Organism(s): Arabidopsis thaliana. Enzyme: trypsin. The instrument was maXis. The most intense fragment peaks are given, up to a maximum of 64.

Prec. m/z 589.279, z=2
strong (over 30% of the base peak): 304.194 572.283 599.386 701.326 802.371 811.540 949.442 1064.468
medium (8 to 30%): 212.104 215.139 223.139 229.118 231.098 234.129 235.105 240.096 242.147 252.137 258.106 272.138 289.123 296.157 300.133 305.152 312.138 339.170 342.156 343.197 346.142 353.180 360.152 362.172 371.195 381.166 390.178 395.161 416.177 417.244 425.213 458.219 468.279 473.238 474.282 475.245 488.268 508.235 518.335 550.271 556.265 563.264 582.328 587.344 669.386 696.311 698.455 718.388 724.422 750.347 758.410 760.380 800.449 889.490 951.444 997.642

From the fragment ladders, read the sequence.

Neutral mass 1176.543 Da (precursor m/z 589.279, 2+).

y series | from C-terminus | start H2O + H+ (19.018):
y 425.213: +406.195 = a gap, left open
y 572.283: +147.070 = F
y 701.326: +129.043 = E
y 802.371: +101.045 = T
y 949.442: +147.071 = F
y 1064.468: +115.026 = D
From the last y ion to the whole peptide (MH+): 113.08 = L/I

Reading, N- to C-terminus: LDFTEF[gap 406.195] (unresolved stretches are given as masses). I and L are not distinguished.

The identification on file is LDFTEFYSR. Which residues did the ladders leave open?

406.195: YSR, 406.196 by calculation
The peptide's calculated mass is 1176.545 Da.

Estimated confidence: high, 99%
Marked peaks: b2 229.118, y3 425.213, y4 572.283, y5 701.326, y6 802.371, y7 949.442, y8 1064.468